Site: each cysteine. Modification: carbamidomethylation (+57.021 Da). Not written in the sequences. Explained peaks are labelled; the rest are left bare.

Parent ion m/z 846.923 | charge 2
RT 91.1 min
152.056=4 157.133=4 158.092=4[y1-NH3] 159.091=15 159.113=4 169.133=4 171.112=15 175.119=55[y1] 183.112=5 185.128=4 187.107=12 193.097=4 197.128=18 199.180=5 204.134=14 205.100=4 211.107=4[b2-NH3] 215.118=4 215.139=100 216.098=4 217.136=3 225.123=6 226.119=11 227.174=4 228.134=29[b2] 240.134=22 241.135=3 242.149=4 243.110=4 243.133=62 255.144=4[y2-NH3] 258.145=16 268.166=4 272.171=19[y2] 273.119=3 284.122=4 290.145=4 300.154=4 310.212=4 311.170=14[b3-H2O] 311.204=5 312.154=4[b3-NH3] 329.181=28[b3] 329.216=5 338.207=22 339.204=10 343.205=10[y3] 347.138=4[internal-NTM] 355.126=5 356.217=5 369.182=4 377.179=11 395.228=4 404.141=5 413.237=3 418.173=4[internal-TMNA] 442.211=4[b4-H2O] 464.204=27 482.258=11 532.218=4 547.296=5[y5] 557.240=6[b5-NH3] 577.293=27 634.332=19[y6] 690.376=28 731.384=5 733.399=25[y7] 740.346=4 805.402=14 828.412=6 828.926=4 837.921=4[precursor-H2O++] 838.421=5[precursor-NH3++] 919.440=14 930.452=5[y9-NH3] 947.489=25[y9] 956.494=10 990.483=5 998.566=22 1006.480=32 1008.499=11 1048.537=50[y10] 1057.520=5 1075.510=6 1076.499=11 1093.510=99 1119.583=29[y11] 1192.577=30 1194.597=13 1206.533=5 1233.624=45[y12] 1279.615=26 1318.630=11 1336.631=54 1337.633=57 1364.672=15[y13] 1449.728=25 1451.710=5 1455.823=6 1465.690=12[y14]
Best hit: INTMNATVDVSGFAPR
Confidence in the match: near certain
PTMs: none
Chemical formula: C72H117N21O24S
Calculated mass: 1691.8301 Da
Share of listed intensity explained: 29%
Backbone bonds with an ion: 12 of 15
Protein match: Adenylate/guanylate cyclase/hydrolase, alpha/beta fold family (SPO3024, Q5LP28)
Residues: 383-398
Precursor neutral mass: 1691.831 Da
Order taken from the database: I1-N2, V8-D9, G12-F13
Probably co-isolated: EILGSVSSNDILSSDR, charge 2, m/z 846.43; its peaks: b2 243.133, y2 290.145, b3 356.217, y3 377.179, b4 413.237, y5 577.293, y6 690.376, y7 805.402, y8 919.440, y9 1006.480, y10 1093.510, y11 1192.577, y12 1279.615, y13 1336.631

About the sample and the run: Species listed for the study: Alteromonas macleodii and Ruegeria pomeroyi DSS-3. Conditions of this sample: strain: DSS-3; material: cells; medium: acetate. Digestion of the proteins employed trypsin. MS/MS acquired on Orbitrap Fusion.